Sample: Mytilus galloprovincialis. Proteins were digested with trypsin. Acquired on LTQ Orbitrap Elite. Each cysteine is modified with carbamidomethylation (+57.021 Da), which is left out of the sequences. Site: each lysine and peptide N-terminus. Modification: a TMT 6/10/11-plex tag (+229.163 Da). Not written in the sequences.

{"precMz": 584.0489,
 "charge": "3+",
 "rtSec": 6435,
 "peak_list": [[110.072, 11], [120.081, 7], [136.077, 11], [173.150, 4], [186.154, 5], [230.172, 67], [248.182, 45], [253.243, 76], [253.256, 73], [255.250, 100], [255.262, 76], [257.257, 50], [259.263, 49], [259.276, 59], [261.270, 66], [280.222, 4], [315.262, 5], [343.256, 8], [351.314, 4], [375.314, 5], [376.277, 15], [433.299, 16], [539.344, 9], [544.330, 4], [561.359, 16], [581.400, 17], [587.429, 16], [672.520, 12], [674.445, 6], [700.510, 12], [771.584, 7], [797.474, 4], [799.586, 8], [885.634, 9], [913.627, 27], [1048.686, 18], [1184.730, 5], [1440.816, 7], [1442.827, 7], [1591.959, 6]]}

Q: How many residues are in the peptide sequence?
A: The peptide is 9 residues long.

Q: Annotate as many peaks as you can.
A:
whole tag: 230.172
b4: 913.627
y3: 561.359
b1: 587.429
y2: 433.299
y1: 376.277
a2: 672.520
b2: 700.510
Y immonium: 136.077
a4: 885.634
b3: 799.586
a3: 771.584
y4: 674.445
y3-NH3: 544.330

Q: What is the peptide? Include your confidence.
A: KIVNYLQGK (99%)